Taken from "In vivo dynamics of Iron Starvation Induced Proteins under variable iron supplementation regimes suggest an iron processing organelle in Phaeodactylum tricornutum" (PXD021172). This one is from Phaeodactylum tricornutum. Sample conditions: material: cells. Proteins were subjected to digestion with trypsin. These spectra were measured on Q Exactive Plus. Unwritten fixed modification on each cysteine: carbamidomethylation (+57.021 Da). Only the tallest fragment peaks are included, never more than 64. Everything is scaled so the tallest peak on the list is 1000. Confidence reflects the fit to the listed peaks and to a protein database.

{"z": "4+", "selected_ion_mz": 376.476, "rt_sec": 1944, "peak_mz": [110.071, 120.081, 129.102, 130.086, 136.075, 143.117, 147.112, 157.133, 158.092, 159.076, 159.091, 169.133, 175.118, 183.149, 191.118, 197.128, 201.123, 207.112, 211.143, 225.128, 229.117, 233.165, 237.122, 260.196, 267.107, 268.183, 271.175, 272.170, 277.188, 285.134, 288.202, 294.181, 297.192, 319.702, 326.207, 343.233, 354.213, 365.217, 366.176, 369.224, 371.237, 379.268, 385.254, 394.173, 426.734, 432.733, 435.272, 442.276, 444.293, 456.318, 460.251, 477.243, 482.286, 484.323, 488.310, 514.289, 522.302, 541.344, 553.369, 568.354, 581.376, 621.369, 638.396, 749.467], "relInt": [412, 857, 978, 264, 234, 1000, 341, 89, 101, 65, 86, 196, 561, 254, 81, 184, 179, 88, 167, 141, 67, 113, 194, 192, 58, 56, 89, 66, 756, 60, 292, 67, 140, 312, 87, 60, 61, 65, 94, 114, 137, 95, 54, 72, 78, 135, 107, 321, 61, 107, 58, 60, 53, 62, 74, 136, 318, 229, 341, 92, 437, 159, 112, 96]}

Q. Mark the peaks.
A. y1 +R (175.12), y2 +L (288.20), y3 +F (435.27), y4 +S (522.30), y5 +V (621.37), y6 +K (749.47), y1-NH3 (158.09), y2-NH3 (271.18), b2-NH3 (211.14), b4-NH3 (477.24), b8-H2O++ (482.29), int. VEH (366.18), imm(H) (110.07), imm(F) (120.08)

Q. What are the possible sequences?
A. KVEHFIKVSFLR - 0.99

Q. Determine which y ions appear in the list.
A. y1, y2, y3, y4, y5 and y6.

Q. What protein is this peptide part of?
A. NAD(P)-binding domain-containing protein (PTTT1_LOCUS31397, A0A8J9SAC1), residues 134 to 145.

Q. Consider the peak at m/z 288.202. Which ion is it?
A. At m/z 288.202: y2, corresponding to the last 2 residues (LR), charge 1+.

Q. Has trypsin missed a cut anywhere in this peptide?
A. 2, namely after K1 and K7.